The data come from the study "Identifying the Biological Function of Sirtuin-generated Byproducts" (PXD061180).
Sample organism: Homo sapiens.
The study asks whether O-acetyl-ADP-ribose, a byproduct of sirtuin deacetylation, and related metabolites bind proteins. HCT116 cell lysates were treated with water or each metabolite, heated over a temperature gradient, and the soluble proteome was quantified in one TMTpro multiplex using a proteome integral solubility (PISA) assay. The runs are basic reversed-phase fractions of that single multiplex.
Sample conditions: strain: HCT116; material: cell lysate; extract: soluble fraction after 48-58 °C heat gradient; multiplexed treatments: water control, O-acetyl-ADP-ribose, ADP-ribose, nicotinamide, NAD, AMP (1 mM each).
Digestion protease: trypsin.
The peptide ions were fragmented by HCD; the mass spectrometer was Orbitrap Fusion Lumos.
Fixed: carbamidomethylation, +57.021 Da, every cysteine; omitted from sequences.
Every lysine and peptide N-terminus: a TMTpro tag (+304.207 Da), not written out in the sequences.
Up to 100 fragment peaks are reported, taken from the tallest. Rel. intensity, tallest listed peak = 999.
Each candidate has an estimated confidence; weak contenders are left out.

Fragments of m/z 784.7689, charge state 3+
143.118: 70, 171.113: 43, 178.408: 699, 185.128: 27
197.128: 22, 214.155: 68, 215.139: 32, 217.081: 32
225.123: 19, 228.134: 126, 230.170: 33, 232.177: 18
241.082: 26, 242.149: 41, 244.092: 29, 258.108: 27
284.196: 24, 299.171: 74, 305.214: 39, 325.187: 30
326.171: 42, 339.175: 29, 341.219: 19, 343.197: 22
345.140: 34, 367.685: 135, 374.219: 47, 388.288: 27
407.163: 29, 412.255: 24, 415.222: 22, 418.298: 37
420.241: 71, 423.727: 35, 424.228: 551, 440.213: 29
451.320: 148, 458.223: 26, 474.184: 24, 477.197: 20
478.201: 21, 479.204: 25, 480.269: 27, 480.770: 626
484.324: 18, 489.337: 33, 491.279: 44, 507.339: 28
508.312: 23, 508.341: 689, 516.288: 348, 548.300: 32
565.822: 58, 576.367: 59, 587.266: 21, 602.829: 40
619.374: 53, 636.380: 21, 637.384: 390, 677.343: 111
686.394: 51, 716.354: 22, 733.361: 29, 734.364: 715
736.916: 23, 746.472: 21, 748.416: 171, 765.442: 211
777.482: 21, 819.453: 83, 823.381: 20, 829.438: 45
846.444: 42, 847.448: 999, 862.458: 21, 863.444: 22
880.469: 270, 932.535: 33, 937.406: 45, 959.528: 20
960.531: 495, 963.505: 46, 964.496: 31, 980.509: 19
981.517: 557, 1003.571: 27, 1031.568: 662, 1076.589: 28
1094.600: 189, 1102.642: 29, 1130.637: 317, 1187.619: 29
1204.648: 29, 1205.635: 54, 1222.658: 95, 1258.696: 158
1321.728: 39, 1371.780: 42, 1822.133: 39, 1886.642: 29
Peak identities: y1 +K = 451.32, y2 +G = 508.34, y3 +E = 637.38, y4 +Q = 765.44, y5 +D = 880.47, y6 +T = 981.52, y7 +I = 1094.60, y8 +Q = 1222.66, y9 +V = 1321.73, b1 +D = 420.24, b2 +A = 491.28, b3 +G = 548.30, b4 +E = 677.34, b5 +G = 734.36, b6 +L = 847.45, b7 +L = 960.53, b8 +A = 1031.57, b9 +V = 1130.64, b10 +Q = 1258.70, b11 +I = 1371.78, y3-H2O = 619.37, y4-NH3 = 748.42, y4-H2O²⁺ = 374.22, y5-H2O = 862.46, y5-NH3 = 863.44, y6-H2O = 963.51, y6-NH3 = 964.50, y7-H2O = 1076.59, y8-H2O = 1204.65, y8-NH3 = 1205.64, y8-H2O²⁺ = 602.83, b5-H2O = 716.35, b6-H2O = 829.44, a6 = 819.45, a7 = 932.54, a8 = 1003.57, a9 = 1102.64, int. GL-CO = 143.12, int. GL = 171.11, int. LA = 185.13, int. IT-H2O = 197.13, int. QI-CO = 214.16, int. IT = 215.14, int. TD = 217.08, int. VQ = 228.13, int. QI = 242.15, int. DQ = 244.09, int. QE = 258.11, int. GLL = 284.20, int. AVQ = 299.17, int. QIT-H2O = 325.19, int. VQI = 341.22, int. QIT = 343.20, int. TDQ = 345.14, int. LAVQ = 412.26, int. QITD = 458.22, int. TDQE = 474.18, cleaved tag = 305.21
Proposed peptide: DAGEGLLAVQITDQEGK
Match probability: 0.99
Could also be: none close
Modifications: only the fixed ones
Calculated mass: 2351.2829 Da
Matched intensity: 69%
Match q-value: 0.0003
From protein: Filamin-B (FLNB, O75369)
Position in protein: 1546-1562
Observed mass: 2351.285 Da